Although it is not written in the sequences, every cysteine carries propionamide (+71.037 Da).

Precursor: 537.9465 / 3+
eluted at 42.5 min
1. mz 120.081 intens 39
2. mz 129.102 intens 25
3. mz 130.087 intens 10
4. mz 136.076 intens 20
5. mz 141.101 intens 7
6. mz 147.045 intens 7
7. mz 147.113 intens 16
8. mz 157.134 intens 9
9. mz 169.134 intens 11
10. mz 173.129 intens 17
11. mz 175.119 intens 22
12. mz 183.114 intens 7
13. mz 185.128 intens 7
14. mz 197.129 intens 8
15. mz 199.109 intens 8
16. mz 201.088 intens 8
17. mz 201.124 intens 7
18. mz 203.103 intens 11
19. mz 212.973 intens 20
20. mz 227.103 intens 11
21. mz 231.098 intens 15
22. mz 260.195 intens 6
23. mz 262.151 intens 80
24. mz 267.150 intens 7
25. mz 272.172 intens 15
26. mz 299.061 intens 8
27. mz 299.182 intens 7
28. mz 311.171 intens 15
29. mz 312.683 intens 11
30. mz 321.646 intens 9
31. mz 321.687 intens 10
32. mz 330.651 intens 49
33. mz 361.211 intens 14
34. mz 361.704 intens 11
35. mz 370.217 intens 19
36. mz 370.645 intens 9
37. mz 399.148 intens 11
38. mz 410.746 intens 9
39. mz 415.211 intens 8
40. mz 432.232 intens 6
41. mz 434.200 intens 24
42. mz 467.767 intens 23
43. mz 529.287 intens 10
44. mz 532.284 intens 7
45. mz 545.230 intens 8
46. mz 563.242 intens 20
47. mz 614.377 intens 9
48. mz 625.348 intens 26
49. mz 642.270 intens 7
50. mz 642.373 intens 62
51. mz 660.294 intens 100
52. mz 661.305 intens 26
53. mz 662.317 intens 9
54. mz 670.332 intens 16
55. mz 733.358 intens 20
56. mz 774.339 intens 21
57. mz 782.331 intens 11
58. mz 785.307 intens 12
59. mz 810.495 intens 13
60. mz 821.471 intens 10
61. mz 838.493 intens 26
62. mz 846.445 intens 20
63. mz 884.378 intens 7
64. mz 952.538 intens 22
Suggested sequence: QFRPLPVNPEGDSR 99%
PTMs: none | Formula: C70H110N22O22 | Precursor error: +0.7 ppm | Intensity explained: 66% | Cleavages seen: 10 of 13 | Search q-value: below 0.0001 | Protein match: FGGY carbohydrate kinase domain-containing protein (FGGY, A0AAA9TQQ4) | Residues: 94-107 | Organism: Bos taurus | Observed mass: 1610.818 Da
Peaks accounted for:
- imm. F, 120.081
- internal PV-CO, 169.134
- y1, 175.119
- internal PV, 197.129
- internal PE-CO, 199.109
- internal PE, 227.103
- y2, 262.151
- internal PVN, 311.171
- b5-H2O++, 312.683
- y6-H2O++, 321.646
- b5++, 321.687
- y6++, 330.651
- b6-H2O++, 361.211
- b6-NH3++, 361.704
- b6++, 370.217
- internal PEGD, 399.148
- b7-H2O++, 410.746
- b3-NH3, 415.211
- b3, 432.232
- y4, 434.200
- b8-H2O++, 467.767
- b4, 529.287
- y5-H2O, 545.230
- y5, 563.242
- a5, 614.377
- b5-NH3, 625.348
- b5, 642.373
- y6, 660.294
- y7, 774.339
- a7, 810.495
- b7-NH3, 821.471
- b7, 838.493
- b8, 952.538

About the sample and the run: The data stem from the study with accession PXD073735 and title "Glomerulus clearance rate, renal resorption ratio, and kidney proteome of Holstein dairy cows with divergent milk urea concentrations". The biological source of the sample is Bos taurus. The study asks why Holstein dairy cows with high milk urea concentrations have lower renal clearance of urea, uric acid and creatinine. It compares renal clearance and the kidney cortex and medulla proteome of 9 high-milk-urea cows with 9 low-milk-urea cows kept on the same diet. Experimental condition: strain: German Holstein; material: kidney cortex and medulla; medium: total mixed ration, 15% crude protein. Peptides were generated by digestion with trypsin. Mass spectrometer: Q Exactive HF.